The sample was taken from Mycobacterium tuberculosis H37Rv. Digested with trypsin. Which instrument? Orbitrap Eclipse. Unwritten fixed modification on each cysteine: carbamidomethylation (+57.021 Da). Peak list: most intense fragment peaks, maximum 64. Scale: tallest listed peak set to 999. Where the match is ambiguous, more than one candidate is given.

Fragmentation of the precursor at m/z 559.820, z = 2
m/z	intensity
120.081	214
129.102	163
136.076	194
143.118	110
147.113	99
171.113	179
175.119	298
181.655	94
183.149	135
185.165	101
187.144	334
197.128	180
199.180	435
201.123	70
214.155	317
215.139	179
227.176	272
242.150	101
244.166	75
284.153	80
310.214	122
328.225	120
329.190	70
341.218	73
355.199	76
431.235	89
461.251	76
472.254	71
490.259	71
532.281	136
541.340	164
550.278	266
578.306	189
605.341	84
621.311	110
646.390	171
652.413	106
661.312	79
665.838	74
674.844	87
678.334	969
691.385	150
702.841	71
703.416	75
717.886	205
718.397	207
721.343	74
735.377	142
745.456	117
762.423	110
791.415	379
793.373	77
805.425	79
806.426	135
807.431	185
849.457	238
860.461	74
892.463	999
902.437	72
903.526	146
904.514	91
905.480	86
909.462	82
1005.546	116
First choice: LLTLGW[Trp->Kynurenin]QQR
ID confidence: very likely, 90%
Competing matches: none
Elemental formula: C50H83N15O14
Bonds covered: 7 of 8
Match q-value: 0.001
Source protein: Probable multifunctional mycocerosic acid synthase membrane-associated Mas (mas, I6Y231)
Residues: 1190-1198
Ions assigned: {"y1": 175.119, "y3": 431.235, "y4": 621.311, "y5": 678.334, "y6": 791.415, "y7": 892.463, "y8": 1005.546, "b2": 227.176, "b3": 328.225, "y5-NH3": 661.312, "b3-H2O": 310.214, "a2": 199.180}